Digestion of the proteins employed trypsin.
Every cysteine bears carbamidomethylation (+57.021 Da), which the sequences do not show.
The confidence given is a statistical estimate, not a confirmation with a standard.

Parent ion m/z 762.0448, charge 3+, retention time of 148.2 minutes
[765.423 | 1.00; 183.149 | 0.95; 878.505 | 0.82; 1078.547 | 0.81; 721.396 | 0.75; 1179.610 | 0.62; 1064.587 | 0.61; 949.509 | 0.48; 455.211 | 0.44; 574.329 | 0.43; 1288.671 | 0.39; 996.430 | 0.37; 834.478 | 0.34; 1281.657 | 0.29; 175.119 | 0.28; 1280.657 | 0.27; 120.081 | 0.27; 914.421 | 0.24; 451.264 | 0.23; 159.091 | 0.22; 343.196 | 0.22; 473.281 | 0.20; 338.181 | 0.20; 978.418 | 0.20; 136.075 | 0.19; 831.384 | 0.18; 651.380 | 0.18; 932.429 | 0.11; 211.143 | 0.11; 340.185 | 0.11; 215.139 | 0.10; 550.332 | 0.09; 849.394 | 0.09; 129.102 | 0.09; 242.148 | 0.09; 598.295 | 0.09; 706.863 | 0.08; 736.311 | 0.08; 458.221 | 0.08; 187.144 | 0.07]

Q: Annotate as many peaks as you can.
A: 175.12 [y1 +R]; 473.28 [y4 +IQG]; 574.33 [y5 +T]; 721.40 [y6 +F]; 834.48 [y7 +I]; 949.51 [y8 +D]; 1078.55 [y9 +E]; 736.31 [b6]; 849.39 [b7 +L]; 996.43 [b8 +M[+15.9949]]; 831.38 [b7-H2O]; 932.43 [b8-CH4SO]; 978.42 [b8-H2O]; 340.19 [internal PIE]; 343.20 [internal TIQ]; 455.21 [internal PIED]; 120.08 [imm. F]

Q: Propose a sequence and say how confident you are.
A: {"ETDKDFLM[+15.9949]PIEDIFTIQGR": "99%"}